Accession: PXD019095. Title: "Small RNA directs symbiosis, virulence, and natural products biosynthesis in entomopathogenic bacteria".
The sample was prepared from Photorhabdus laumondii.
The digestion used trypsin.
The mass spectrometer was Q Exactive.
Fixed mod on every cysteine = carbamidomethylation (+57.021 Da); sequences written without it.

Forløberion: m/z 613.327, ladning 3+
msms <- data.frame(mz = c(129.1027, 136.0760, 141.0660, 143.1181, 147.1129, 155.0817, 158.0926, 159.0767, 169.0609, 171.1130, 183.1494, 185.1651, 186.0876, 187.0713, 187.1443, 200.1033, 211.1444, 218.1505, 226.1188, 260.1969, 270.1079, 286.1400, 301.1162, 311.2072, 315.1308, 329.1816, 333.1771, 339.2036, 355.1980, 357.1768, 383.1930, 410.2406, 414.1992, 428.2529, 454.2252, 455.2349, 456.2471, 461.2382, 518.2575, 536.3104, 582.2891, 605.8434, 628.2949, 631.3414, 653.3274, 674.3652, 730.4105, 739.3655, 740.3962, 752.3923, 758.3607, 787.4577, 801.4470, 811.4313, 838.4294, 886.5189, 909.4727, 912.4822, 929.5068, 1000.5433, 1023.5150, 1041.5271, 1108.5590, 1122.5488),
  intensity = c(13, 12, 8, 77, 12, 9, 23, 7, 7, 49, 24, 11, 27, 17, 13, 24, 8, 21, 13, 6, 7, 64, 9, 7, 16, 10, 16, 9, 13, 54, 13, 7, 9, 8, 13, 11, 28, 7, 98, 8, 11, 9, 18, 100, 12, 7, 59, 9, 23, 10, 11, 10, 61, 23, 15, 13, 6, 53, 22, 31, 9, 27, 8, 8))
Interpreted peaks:
631.3414  y6
518.2575  y5
143.1181  a2
286.1400  b3
801.4470  y8
730.4105  y7
357.1768  b4
912.4822  y9-NH3
171.1130  b2
1000.5433  y10
456.2471  b5
186.0876  int GQ
200.1033  int AQ
183.1494  int PI-CO
158.0926  int GQ-CO
929.5068  y9
218.1505  y2
628.2949  b7
187.0713  int DA
315.1308  int QDA
333.1771  y3
838.4294  b9
383.1930  int N(deam)GPI
129.1027  y1-H2O
147.1129  y1
329.1816  a4
155.0817  int GP
605.8434  y12^2
339.2036  int GPIA
414.1992  int IGQD
301.1162  int GQD
211.1444  int PI
428.2529  a5
1108.5590  b12
410.2406  int PIAQ
461.2382  y4
159.0767  int DA-CO
270.1079  int N(deam)GP
909.4727  b10
Assignment: AVDAVN(deam)GPIAQAVIGQDAK, very likely, 95%
Calculated mass: 1836.9581 Da; Matched intensity: 78%; Protein: Enolase (eno, Q7N835); Order not shown by the fragments: A1-V2, N6-G7, P8-I9